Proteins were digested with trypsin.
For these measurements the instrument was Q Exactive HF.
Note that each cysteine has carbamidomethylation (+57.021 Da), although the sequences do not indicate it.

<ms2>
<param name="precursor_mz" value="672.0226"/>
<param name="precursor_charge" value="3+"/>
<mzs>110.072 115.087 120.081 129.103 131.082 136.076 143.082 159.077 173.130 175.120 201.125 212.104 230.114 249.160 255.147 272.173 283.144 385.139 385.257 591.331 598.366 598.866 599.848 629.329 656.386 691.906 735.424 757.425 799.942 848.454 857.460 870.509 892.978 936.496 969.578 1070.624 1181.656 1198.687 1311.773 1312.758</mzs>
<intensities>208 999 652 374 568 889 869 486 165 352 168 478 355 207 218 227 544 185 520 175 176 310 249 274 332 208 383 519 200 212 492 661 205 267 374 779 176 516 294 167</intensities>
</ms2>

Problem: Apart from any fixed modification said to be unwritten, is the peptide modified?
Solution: Yes, list formylation on S5.

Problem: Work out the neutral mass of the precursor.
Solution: From (m/z − 1.00728) × 3 we get 2013.046 Da.

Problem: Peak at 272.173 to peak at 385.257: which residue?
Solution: gap=113.084; residue=leucine or isoleucine (L/I); residue mass=113.084

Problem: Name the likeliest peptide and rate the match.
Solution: AASAS[Formyl]ESALQTVIKEDLPR (90%)

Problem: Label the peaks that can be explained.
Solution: 175.12: y1, 272.17: y2, 385.26: y3, 629.33: y5, 757.43: y6, 870.51: y7, 969.58: y8, 1070.62: y9, 1198.69: y10, 599.85: y10++, 1311.77: y11, 656.39: y11++, 691.91: y12++, 735.42: y13++, 799.94: y14++, 857.46: y15++, 892.98: y16++, 936.50: y17++, 143.08: b2, 230.11: b3, 255.15: y2-NH3, 1181.66: y10-NH3, 591.33: y10-NH3++, 848.45: y15-H2O++, 212.10: b3-H2O, 283.14: b4-H2O, 115.09: a2, 131.08: int(AS-CO), 159.08: int(AS), 173.13: int(TV-CO), 201.13: int(TV)